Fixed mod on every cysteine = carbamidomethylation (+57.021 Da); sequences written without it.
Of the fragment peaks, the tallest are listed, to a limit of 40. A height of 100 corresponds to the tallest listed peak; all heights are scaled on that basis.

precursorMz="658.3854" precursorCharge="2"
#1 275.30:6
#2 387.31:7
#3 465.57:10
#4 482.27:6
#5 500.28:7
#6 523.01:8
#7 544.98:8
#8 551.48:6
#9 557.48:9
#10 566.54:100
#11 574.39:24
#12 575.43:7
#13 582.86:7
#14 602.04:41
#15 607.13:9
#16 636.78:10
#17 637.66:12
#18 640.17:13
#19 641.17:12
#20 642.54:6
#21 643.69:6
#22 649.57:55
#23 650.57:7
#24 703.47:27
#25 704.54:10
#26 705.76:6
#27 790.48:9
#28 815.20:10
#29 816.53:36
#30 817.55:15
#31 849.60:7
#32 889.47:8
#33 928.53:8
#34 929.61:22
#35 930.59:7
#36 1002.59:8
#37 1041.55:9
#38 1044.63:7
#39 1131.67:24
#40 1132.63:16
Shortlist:
1. DRDLIIDSLKK (prob. 95%)
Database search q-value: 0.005
Protein: Protein kinase domain-containing protein (A0A8W8NDJ4)
Location: 70-80
Measured neutral mass: 1314.756 Da
Order not fixed by the main ion series: D1-R2, I6-S8
What each peak is:
275.30 → y2
387.31 → b3
465.57 → y8++
482.27 → b4-H2O
500.28 → b4
523.01 → y9++
649.57 → precursor-H2O++
703.47 → y6
704.54 → y6 isotope
816.53 → y7
817.55 → y7 isotope
928.53 → b8
929.61 → y8
930.59 → y8 isotope
1041.55 → b9
1044.63 → y9

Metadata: Species sampled: Magallana gigas. Recorded for this sample: material: gill mitochondria; extract: phosphoprotein-enriched mitochondrial proteins. Protein digestion was performed with trypsin. Fragments were measured at unit resolution, so match them within 0.5 m/z.